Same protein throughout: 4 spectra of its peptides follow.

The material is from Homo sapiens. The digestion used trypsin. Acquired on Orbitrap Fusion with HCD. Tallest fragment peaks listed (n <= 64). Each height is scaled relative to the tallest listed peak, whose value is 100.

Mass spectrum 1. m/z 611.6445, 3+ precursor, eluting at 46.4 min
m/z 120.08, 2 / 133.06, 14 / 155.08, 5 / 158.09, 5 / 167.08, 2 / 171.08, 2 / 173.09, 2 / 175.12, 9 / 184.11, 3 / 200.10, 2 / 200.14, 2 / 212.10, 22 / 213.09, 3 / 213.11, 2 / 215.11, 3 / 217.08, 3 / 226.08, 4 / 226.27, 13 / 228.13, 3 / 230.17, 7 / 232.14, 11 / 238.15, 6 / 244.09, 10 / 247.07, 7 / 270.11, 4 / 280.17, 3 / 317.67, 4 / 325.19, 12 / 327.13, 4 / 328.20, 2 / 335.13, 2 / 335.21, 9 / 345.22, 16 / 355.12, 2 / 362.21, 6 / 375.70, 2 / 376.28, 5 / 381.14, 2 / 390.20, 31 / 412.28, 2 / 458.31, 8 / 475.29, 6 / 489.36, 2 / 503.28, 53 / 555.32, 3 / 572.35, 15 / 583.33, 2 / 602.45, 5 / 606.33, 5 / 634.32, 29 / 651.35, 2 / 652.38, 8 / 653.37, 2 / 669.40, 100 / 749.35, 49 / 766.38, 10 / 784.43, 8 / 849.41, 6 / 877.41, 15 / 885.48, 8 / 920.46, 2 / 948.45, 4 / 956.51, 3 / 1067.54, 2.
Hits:
  (tmt)-C(cam)LMDQATDPNILGR (99%)
Matched peaks:
669.40 y6
503.28 b2
749.35 b4
390.20 b1
634.32 b3
212.10 internal-PN
345.22 y3
572.35 y5
877.41 b5
325.19 internal-PNI
232.14 y2
244.09 internal-DQ
335.21 y6^2
175.12 y1
458.31 y4
652.38 y6-17
885.48 y8
784.43 y7
247.07 internal-MD
230.17 intact tag
475.29 a2
362.21 a1
849.41 a5
606.33 a3
155.08 internal-AT-18
158.09 y1-17
948.45 b6
327.13 internal-DPN
215.11 y2-17
184.11 internal-PN-28
228.13 internal-NI
956.51 y9
555.32 y5-17
217.08 internal-TD
213.09 internal-DP
328.20 y3-17
1067.54 y10-17
920.46 a6
173.09 internal-AT
200.10 internal-QA

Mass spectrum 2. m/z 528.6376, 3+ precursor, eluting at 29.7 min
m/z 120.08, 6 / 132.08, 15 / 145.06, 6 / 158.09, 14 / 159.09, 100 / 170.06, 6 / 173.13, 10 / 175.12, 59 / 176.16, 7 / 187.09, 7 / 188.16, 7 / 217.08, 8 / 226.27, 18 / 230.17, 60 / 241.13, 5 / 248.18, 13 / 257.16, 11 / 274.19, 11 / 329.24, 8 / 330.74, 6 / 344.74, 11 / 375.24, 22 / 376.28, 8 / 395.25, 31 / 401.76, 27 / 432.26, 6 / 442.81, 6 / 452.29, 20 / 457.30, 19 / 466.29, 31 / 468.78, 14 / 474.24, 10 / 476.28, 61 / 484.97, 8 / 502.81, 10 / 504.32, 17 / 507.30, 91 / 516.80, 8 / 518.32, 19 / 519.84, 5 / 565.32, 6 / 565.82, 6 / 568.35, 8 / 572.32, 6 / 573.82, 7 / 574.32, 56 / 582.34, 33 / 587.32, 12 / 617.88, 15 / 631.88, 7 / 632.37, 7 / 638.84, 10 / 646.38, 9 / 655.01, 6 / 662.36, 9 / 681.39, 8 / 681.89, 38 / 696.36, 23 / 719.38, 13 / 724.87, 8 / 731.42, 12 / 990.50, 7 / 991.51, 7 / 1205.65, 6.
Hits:
  (tmt)-SK(tmt)DFVQVM(ox)R (98%)
Matched peaks:
507.30 parent-64^3
230.17 intact tag
175.12 y1
582.34 b6^2
395.25 b3^2
518.32 b5^2
158.09 y1-17
468.78 b4^2
731.42 y6-64
631.88 b7^2
120.08 F immonium

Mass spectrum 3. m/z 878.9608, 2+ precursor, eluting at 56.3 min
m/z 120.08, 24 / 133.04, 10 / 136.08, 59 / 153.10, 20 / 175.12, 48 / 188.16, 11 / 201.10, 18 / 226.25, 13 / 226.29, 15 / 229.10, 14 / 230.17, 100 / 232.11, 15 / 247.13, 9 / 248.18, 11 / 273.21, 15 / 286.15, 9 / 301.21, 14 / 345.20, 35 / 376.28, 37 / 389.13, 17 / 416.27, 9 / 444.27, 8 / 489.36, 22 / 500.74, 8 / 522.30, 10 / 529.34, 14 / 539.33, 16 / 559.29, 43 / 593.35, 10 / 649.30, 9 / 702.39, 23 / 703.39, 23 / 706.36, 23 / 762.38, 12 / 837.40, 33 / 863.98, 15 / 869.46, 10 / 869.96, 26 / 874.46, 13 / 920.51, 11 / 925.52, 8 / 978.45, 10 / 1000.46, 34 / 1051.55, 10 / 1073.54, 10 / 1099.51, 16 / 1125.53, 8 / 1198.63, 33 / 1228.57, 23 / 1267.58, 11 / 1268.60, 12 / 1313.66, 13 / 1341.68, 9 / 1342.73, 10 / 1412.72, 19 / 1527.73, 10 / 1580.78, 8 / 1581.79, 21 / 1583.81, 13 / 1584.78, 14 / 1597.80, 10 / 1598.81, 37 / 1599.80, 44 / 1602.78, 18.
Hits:
  (tmt)-DVDFMYVELIQR (99%)
Matched peaks:
230.17 intact tag
136.08 Y immonium
175.12 y1
559.29 b3
345.20 b1
1000.46 b6
837.40 b5
1198.63 y9
869.96 parent-18^2
120.08 F immonium
1228.57 b8
706.36 b4
1412.72 y11
1099.51 b7
529.34 y4
1313.66 y10
920.51 y7
1051.55 y8
286.15 y2-17
416.27 y3
1341.68 b9
444.27 b2

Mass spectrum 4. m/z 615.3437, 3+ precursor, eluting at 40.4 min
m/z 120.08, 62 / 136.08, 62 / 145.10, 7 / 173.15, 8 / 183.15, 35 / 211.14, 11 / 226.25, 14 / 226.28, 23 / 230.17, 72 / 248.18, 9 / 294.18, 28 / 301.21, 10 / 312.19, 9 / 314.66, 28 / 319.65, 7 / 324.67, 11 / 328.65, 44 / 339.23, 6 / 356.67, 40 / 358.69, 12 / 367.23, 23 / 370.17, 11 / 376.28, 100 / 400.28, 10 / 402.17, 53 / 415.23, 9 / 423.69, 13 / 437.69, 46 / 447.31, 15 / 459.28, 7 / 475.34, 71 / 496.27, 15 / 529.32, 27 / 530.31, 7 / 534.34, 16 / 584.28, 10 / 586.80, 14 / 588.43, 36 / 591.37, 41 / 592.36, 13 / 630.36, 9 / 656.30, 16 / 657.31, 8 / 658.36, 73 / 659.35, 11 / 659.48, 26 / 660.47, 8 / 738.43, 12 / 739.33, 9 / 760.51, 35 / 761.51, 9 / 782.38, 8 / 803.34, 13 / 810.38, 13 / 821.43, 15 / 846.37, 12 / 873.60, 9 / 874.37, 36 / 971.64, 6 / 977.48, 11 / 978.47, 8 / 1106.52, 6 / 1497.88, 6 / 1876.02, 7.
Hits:
  (tmt)-HEC(cam)M(ox)APLTALVK(tmt) (99%)
Matched peaks:
376.28 y1
230.17 intact tag
475.34 y2
402.17 b4^2
437.69 b5^2
328.65 b3^2
874.37 b5
588.43 y3
760.51 y5
294.18 internal-PLT-18
367.23 b1
656.30 b3
496.27 b2
803.34 b4
810.38 b5-64
584.28 b8-18^2
873.60 y6
312.19 internal-PLT
319.65 b3-18^2
339.23 a1

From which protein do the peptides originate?
DNA-dependent protein kinase catalytic subunit (PRKDC, P78527).